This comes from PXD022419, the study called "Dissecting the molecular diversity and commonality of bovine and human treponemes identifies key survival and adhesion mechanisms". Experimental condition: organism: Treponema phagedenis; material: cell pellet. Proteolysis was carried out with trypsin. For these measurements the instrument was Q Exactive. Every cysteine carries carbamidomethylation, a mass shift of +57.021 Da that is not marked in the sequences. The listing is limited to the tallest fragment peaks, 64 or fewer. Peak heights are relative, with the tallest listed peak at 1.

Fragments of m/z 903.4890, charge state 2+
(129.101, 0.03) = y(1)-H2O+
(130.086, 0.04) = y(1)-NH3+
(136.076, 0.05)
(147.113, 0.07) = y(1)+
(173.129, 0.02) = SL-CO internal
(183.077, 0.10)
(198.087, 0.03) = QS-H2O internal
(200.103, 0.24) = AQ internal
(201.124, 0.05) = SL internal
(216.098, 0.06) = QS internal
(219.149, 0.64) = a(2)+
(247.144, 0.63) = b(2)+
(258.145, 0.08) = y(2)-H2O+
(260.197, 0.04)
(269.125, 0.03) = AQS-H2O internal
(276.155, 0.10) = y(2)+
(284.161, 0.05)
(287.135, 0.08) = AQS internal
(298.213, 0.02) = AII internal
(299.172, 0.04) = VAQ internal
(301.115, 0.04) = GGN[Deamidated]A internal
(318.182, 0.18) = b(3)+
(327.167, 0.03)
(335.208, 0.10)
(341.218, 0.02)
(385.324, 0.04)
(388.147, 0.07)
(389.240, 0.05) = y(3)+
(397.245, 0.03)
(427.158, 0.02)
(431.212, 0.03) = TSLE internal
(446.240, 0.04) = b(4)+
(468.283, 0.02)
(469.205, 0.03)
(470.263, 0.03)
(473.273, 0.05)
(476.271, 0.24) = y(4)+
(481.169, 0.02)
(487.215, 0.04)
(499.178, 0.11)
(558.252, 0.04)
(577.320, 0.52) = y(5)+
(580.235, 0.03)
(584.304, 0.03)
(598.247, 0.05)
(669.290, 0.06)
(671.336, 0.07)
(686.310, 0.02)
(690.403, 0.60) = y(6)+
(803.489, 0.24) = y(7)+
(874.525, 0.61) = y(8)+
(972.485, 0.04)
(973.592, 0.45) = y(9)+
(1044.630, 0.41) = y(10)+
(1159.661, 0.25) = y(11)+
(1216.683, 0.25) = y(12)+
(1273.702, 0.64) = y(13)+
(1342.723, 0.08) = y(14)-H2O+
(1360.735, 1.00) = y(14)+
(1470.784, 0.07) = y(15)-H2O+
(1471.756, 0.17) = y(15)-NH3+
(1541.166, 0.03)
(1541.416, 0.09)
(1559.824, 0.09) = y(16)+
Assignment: FVAQSGGN[Deamidated]AVAIITSLEK
Estimated confidence: 99%
Modified residues: deamidation on N8; Calculated monoisotopic mass: 1804.9571 Da; Mass error: +3.5 ppm; Intensity explained: 86%; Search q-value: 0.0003; From protein: Carbamate kinase (yqeA, A0A0B7GV03); Measured neutral mass: 1804.963 Da; Residues the ladder does not order: F1-V2